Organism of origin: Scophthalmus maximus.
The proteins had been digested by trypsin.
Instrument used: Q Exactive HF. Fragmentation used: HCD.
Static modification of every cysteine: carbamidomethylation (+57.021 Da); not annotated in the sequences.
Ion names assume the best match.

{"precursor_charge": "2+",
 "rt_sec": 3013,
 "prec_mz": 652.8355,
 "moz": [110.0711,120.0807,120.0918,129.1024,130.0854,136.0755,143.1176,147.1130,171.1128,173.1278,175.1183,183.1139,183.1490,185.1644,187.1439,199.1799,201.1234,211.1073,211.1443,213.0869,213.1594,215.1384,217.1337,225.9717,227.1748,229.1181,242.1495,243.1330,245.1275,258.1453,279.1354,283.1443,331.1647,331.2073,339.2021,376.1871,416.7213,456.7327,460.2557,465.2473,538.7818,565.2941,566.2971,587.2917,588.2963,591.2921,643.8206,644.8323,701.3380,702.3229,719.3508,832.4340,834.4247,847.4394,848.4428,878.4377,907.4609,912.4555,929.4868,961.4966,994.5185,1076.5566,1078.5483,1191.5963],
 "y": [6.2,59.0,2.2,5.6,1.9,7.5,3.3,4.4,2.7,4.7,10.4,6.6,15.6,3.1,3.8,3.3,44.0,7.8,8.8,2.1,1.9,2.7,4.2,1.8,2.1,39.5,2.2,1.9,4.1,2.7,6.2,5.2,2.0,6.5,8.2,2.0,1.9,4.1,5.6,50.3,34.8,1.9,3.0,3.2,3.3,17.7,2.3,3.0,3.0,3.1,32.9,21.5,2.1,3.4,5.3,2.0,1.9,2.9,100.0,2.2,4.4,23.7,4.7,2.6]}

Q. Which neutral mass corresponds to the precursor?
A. Subtract 1.00728 from the m/z and multiply the result by 2: 1303.656 Da.

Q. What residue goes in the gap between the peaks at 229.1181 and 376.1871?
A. Spacing 147.0690 -> phenylalanine (F), residue mass 147.0684.

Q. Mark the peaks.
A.
| m/z | ion |
|---|---|
| 175.12 | y(1) |
| 331.21 | y(3) |
| 460.26 | y(4) |
| 591.29 | y(5) |
| 719.35 | y(6) |
| 832.43 | y(7) |
| 416.72 | y(7)++ |
| 929.49 | y(8) |
| 465.25 | y(8)++ |
| 1076.56 | y(9) |
| 538.78 | y(9)++ |
| 229.12 | b(2) |
| 376.19 | b(3) |
| 701.34 | y(6)-H2O |
| 702.32 | y(6)-NH3 |
| 912.46 | y(8)-NH3 |
| 456.73 | y(8)-NH3++ |
| 211.11 | b(2)-H2O |
| 201.12 | a(2) |
| 183.15 | internal PL-CO |
| 211.14 | internal PL |
| 217.13 | internal FP-CO |
| 242.15 | internal LQ |
| 245.13 | internal FP |
| 339.20 | internal PLQ |
| 120.08 | immonium F |

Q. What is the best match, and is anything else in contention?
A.
1) EVFPLQMEGVR	confident, 99%

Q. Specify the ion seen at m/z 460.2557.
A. The signal at m/z 460.2557 corresponds to y(4), namely the last 4 residues (EGVR), charge 1+.

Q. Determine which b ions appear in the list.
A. b2 and b3.